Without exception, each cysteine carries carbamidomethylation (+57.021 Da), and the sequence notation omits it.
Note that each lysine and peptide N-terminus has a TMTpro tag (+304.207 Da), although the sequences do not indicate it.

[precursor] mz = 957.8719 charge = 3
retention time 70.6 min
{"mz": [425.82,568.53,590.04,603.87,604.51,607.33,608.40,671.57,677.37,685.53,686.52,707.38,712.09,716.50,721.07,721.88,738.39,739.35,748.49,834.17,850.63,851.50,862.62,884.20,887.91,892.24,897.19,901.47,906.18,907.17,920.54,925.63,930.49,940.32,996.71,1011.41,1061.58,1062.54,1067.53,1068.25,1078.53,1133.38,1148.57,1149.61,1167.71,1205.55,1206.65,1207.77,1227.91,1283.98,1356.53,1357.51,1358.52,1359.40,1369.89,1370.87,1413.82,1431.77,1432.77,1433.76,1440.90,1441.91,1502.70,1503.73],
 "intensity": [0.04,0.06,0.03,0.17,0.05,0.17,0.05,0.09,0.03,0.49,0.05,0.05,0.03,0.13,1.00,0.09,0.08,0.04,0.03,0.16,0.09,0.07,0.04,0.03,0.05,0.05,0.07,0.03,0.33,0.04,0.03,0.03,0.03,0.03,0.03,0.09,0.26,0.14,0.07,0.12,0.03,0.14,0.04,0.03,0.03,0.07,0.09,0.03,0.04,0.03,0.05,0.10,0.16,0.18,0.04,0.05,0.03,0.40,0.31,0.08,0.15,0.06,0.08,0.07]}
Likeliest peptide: LKPSTAYAPEGSPILMPAYTR [confident, 99%]
Elemental formula: C119[13C]14H213N27[15N]4O36S | Calculated monoisotopic mass: 2870.5861 Da | Matched intensity: 71% | Cleavages seen: 11 of 20 | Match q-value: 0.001 | Organism: Homo sapiens | Measured neutral mass: 2870.594 Da | Residues whose order the peaks leave open: P3-T5, P9-E10, P13-L15, P17-R21
Fragment matches:
y5	607.33
y6	738.39
y9	1061.58
y10	1148.57
y11	1205.55
y13	1431.77
y13++	716.50
y14	1502.70
y20++	1227.91
b2	850.63
b2++	425.82
b5++	568.53
b6	1206.65
b7	1369.89
b7++	685.53
b8	1440.90
b8++	721.07
b10++	834.17
b11++	862.62
b12++	906.18
b16++	1133.38
y13-H2O++	707.38
b14++ or y19++	1011.41
y5 M+1	608.40
y6 M+1	739.35
y9 M+1	1062.54
y10 M+1	1149.61
b6 M+1	1207.77
b7 M+1	1370.87
y13 M+1	1432.77
b8 M+1	1441.91
y14 M+1	1503.73

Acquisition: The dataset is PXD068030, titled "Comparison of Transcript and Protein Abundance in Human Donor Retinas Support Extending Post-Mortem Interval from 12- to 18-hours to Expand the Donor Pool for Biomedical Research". The biological source of the sample is Homo sapiens. Sample details: material: retina (macular punch inferior to fovea); mixed in multiplex: post-mortem interval 12 h and 18 h, 7 donors; fraction: high pH fraction 34% acetonitrile. The digestion used trypsin. MS2 spectra: CID, acquired on Orbitrap Eclipse. Fragments were measured at unit resolution, so match them within 0.5 m/z.